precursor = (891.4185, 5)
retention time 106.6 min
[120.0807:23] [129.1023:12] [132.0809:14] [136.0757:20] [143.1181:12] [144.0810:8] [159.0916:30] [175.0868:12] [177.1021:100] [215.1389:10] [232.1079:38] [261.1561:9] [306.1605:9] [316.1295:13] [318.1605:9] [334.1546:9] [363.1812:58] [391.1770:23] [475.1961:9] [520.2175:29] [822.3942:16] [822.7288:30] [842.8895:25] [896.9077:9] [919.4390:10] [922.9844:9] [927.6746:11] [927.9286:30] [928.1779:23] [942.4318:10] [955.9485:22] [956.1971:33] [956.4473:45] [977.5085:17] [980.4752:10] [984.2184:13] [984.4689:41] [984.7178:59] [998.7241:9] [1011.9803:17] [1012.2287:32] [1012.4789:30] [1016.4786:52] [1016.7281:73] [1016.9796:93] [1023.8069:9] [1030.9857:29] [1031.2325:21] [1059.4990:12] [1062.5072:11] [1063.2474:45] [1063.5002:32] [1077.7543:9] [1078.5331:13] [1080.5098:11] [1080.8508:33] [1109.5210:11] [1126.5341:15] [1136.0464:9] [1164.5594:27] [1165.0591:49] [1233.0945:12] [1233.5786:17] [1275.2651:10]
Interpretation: (+57.02)-FWEIISDEHGIDPTGAYHGDSDLQLERINVYYNEASGGK (0.25) / FWE(+57.02)IISDEHGIDPTGAYHGDSDLQLERINVYYNEASGGK (0.05)
Labelled peaks (best match):
[120.0807:23] [imm(F)] [129.1023:12] [y1-H2O] [132.0809:14] [none] [136.0757:20] [imm(Y)] [143.1181:12] [none] [144.0810:8] [none] [159.0916:30] [imm(W)] [175.0868:12] [none] [177.1021:100] [a1] [215.1389:10] [none] [232.1079:38] [none] [261.1561:9] [y3] [306.1605:9] [none] [316.1295:13] [none] [318.1605:9] [none] [334.1546:9] [none] [363.1812:58] [a2] [391.1770:23] [b2] [475.1961:9] [none] [520.2175:29] [b3] [822.3942:16] [y22+++] [822.7288:30] [y22+++ iso1] [842.8895:25] [none] [896.9077:9] [none] [919.4390:10] [y25+++] [922.9844:9] [none] [927.6746:11] [none] [927.9286:30] [none] [928.1779:23] [none] [942.4318:10] [none] [955.9485:22] [none] [956.1971:33] [none] [956.4473:45] [none] [977.5085:17] [y17++] [980.4752:10] [none] [984.2184:13] [none] [984.4689:41] [none] [984.7178:59] [none] [998.7241:9] [none] [1011.9803:17] [none] [1012.2287:32] [none] [1012.4789:30] [none] [1016.4786:52] [none] [1016.7281:73] [none] [1016.9796:93] [none] [1023.8069:9] [y28+++] [1030.9857:29] [none] [1031.2325:21] [none] [1059.4990:12] [b8-H2O] [1062.5072:11] [none] [1063.2474:45] [none] [1063.5002:32] [b18++] [1077.7543:9] [none] [1078.5331:13] [y19++] [1080.5098:11] [y30+++] [1080.8508:33] [y30+++ iso1] [1109.5210:11] [none] [1126.5341:15] [none] [1136.0464:9] [y20++] [1164.5594:27] [y21++] [1165.0591:49] [y21++ iso1] [1233.0945:12] [y22++] [1233.5786:17] [none] [1275.2651:10] [none]

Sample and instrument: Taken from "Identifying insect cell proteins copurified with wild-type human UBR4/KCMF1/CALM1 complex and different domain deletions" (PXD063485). The sample was taken from Trichoplusia ni. Recorded for this sample: strain: High Five cells; material: purified recombinant human UBR4/KCMF1/CALM1 complex with copurified insect proteins; extract: HisTrap affinity and size-exclusion purification. Proteins were proteolysed with trypsin. Measured on Orbitrap Exploris 480 (HCD).